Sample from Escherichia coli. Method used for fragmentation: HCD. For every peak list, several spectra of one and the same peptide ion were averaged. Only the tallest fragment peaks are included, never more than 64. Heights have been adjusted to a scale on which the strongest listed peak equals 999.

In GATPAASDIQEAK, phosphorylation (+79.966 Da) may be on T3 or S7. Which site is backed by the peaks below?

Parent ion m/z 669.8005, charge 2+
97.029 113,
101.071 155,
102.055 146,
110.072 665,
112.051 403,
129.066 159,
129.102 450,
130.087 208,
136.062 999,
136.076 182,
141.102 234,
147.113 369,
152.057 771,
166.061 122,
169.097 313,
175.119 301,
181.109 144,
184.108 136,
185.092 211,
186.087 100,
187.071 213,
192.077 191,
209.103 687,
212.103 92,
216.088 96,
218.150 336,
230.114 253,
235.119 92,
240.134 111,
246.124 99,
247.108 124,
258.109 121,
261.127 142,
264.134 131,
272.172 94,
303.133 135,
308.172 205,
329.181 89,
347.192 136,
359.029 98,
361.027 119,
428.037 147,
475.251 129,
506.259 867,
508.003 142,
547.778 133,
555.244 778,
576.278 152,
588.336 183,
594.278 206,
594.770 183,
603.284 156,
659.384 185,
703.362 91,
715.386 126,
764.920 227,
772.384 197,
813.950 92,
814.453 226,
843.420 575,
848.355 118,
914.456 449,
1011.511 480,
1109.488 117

With the modification at S7, the peptide reads GATPAAS[Phospho]DIQEAK. The ion evidence from b3 at 230.114, y10 2+ at 555.244 and y10 at 1109.488 matches a modified S7 and not a modification on T3.

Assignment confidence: 99%
Ion assignments: y1 at 147.113 | y2 at 218.150 | y3 at 347.192 | y4 at 475.251 | y5 at 588.336 | y6 at 703.362 | y10 at 1109.488 | y10 2+ at 555.244 | b2 at 129.066 | b3 at 230.114 | y1-H2O at 129.102 | y1-NH3 at 130.087 | y3-H2O at 329.181 | y7-H3PO4 at 772.384 | y8-H3PO4 at 843.420 | y9-H3PO4 at 914.456 | y10-H3PO4 at 1011.511 | y10-H3PO4 2+ at 506.259 | b3-H2O at 212.103 | a2 at 101.071 | int(PAA) at 240.134 | imm E at 102.055